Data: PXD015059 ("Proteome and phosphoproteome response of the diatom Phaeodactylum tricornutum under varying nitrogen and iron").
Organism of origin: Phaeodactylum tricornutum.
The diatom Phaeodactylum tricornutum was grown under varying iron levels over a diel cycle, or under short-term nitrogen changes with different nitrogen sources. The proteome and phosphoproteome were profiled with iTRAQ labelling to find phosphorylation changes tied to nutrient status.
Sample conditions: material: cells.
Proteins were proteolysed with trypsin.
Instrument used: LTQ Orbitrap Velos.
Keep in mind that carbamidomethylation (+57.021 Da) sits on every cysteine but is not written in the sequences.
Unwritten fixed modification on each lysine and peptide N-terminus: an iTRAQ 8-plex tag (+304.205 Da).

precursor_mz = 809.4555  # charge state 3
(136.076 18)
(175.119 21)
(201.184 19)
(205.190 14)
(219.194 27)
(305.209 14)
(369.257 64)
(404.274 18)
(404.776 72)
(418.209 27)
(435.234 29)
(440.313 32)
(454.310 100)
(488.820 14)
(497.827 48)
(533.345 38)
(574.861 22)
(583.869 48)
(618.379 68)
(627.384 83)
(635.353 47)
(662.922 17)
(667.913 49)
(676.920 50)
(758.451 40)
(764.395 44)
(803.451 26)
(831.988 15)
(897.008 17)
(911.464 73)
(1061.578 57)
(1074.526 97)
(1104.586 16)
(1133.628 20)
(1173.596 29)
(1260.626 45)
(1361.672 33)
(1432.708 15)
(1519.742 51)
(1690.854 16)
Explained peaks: 136.08 immonium Y, 175.12 y1+, 369.26 b1++, 404.78 b2++, 418.21 y3-NH3+, 435.23 y3+, 454.31 b3++, 488.82 b4-H2O++, 497.83 b4++, 533.35 b5++, 574.86 b6-H2O++, 583.87 b6++, 618.38 b7-H2O++, 627.38 b7++, 635.35 y5+, 667.91 b8-H2O++, 676.92 b8++, 758.45 b9++, 764.40 y6+, 803.45 prec-H2O+++, 831.99 b10++, 911.46 y7+, 1074.53 y8+, 1173.60 y9+, 1260.63 y10+, 1361.67 y11+, 1432.71 y12+, 1519.74 y13+
Proposed sequence: KAVSATSVYFESLPYR 99%
Chemical formula: C98[13C]14H176N26[15N]2O31
Calculated mass: 2425.3467 Da
Taxon: Phaeodactylum tricornutum
Observed mass: 2425.345 Da